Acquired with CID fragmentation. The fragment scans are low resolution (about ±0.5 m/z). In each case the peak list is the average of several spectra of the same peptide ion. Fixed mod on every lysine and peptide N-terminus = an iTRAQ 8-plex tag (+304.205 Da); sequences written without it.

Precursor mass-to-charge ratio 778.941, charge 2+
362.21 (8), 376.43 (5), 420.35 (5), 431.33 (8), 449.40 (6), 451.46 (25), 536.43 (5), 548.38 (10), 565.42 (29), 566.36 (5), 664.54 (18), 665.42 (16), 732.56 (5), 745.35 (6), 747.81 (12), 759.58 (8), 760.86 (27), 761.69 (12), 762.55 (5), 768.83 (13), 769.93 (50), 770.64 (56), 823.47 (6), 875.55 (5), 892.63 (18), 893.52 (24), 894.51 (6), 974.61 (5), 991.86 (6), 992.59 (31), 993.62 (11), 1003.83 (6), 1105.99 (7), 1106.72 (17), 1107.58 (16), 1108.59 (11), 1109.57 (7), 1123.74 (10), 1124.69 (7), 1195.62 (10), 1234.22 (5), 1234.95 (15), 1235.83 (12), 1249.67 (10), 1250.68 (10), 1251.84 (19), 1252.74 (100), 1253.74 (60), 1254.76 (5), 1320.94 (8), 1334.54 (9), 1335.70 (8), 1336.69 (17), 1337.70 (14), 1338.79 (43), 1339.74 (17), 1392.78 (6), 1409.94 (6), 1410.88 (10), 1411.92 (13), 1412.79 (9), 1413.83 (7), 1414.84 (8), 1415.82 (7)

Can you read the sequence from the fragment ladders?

Precursor neutral mass is 1555.867 Da (m/z 778.941, charge state 2+).

Start at 19.018 (water plus a proton) and follow the y series from the C-terminus:
y1 451.46: +432.44 = K(+304.21)
y2 565.42: +113.96 = N
y3 664.54: +99.12 = V
y5 892.63: +228.09 = a gap (could be D + L/I, or E + V, or M + P, or N + N, in either order)
y? 1195.62: +302.99 = a gap (could be F + R, or M(+15.99) + R, in either order)
Between the last y ion and the whole peptide (MH+): 361.25 = G with the terminal +304.21

b ions: N-terminus first, starting mass one proton (1.007):
b1 362.21: +361.20 = G with the terminal +304.21
b2 449.40: +87.19 = S
b3 536.43: +87.03 = S
b4 665.42: +128.99 = E
b6 893.52: +228.10 = a gap (could be D + L/I, or E + V, or M + P, or N + N, in either order)
b7 992.59: +99.07 = V
b8 1106.72: +114.13 = N
From the end of the b ladder to the whole peptide (MH+, less water): 432.14 = K(+304.21)

From these steps alone: GSSE(228.10 Da)VNK.

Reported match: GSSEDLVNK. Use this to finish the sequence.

228.10 Da is DL, whose residues add up to 228.111.
The peptide's calculated mass is 1555.867 Da.

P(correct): 99%
Peak assignments: b1 (362.21), b2-18 (431.33), b2 (449.40), y1 (451.46), b3 (536.43), y2-17 (548.38), y2 (565.42), y2 M+1 (566.36), y3 (664.54), b4 (665.42), y4-18 (759.58), precursor-18^2+ (769.93), y5 (892.63), b6 (893.52), b6 M+1 (894.51), b7-18 (974.61), b7 (992.59), b7 M+1 (993.62), b8 (1106.72), y8 (1195.62)